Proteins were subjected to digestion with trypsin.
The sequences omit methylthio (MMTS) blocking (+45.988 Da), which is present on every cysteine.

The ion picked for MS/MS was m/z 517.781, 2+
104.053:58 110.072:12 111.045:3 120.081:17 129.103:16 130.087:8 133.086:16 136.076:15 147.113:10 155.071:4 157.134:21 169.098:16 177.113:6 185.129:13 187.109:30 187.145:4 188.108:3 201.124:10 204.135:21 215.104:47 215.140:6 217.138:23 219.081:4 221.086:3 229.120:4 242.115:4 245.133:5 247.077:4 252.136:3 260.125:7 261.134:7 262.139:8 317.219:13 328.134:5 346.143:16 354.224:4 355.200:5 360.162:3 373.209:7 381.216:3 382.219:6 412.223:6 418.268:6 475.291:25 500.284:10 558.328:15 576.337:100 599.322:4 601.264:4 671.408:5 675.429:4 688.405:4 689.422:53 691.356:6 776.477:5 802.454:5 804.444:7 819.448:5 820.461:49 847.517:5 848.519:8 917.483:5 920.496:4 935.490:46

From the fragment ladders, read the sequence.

Neutral mass 1033.547 Da (precursor m/z 517.781, 2+).

y-ion series, C-terminus onward, starting at 19.018 (water plus a proton):
y1 147.113: +128.095 = K
y2 204.135: +57.022 = G
y3 317.219: +113.084 = L/I
y4 418.268: +101.049 = T
y5 475.291: +57.023 = G
y6 576.337: +101.046 = T
y7 689.422: +113.085 = L/I
y8 820.461: +131.039 = M
y9 935.490: +115.029 = D
Gap between the last y ion and the whole peptide (MH+): 99.06 = V

From the N-terminus, the b series, with one proton (1.007) as its origin:
b2 215.104: +214.097 = possibly D + V
b3 346.143: +131.039 = M

The matching sequence is VDMITGTLGK, which has a calculated mass of 1033.548 Da. Telling L from I takes more than these masses.

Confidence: near certain, 99%
Interpreted peaks:
y1 147.11
y2 204.14
y3 317.22
y4 418.27
y5 475.29
y6 576.34
y7 689.42
y8 820.46
y9 935.49
b2 215.10
b3 346.14
y1-H2O 129.10
y1-NH3 130.09
y6-H2O 558.33
y7-H2O 671.41
y8-H2O 802.45
y9-H2O 917.48
b3-H2O 328.13
a2 187.11
int. IT-CO 187.15
int. IT 215.14
int. MI-CO 217.14
int. DM-CO 219.08
int. TGT-H2O 242.12
int. MI 245.13
int. DM 247.08
int. TGT 260.13
int. DMI 360.16
int. ITGT 373.21
immonium M 104.05